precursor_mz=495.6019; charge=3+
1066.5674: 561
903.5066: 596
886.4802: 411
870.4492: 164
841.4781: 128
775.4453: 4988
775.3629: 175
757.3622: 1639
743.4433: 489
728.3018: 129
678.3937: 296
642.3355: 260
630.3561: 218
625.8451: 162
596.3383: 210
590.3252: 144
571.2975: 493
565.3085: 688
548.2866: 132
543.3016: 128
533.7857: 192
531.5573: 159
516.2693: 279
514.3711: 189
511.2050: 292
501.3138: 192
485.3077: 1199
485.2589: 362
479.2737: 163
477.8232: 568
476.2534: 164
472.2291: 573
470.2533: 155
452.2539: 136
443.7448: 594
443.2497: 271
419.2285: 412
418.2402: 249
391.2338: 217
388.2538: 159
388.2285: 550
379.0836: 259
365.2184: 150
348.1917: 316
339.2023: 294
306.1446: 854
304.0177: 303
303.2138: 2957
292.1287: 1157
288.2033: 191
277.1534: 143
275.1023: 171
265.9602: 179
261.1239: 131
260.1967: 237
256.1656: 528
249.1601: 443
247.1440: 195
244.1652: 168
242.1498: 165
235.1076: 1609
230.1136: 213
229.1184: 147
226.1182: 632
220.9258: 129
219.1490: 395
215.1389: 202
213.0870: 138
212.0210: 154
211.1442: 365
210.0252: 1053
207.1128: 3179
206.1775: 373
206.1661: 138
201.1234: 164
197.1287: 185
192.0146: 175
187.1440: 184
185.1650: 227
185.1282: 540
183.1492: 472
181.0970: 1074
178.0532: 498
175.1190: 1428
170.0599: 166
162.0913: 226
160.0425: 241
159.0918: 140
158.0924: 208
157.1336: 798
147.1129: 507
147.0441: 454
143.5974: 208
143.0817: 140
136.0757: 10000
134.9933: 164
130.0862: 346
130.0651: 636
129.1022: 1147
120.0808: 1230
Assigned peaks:
175.1190,y1
303.2138,y2
418.2402,y3
565.3085,y4
678.3937,y5
775.4453,y6
388.2285,y6^2+
903.5066,y7
452.2539,y7^2+
1066.5674,y8
533.7857,y8^2+
590.3252,y9^2+
625.8451,y10^2+
235.1076,b2
306.1446,b3
419.2285,b4
158.0924,y1-NH3
143.5974,y2-NH3^2+
548.2866,y4-NH3
886.4802,y7-NH3
443.2497,y7-H2O^2+
443.7448,y7-NH3^2+
207.1128,a2
391.2338,a4
143.0817,internal AA
157.1336,internal AL-CO
183.1492,internal PL-CO
185.1282,internal AL
211.1442,internal PL
226.1182,internal QP
249.1601,internal LY-CO
256.1656,internal AAL
277.1534,internal LY
292.1287,internal YQ
339.2023,internal QPL
348.1917,internal ALY
476.2534,internal ALYQ
120.0808,immonium F
136.0757,immonium Y
ID: YAALYQPLFDKR (high, 99%)
Molecular formula: C71H105N17O18
Theoretical neutral mass: 1483.7823 Da
Error: +1.0 ppm
Bond coverage: 10 of 11
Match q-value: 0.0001
Protein's organism: Homo sapiens
Neutral mass: 1483.784 Da
Residues the ladder does not order: Y1-A2

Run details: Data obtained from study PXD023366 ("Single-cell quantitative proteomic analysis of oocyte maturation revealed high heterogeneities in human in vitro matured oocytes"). The sample derives from Homo sapiens. The sample: material: oocyte (single cell); time: germinal vesicle stage; treatment: none (immature). enzyme=trypsin. MS/MS on Q Exactive HF, fragmentation by HCD.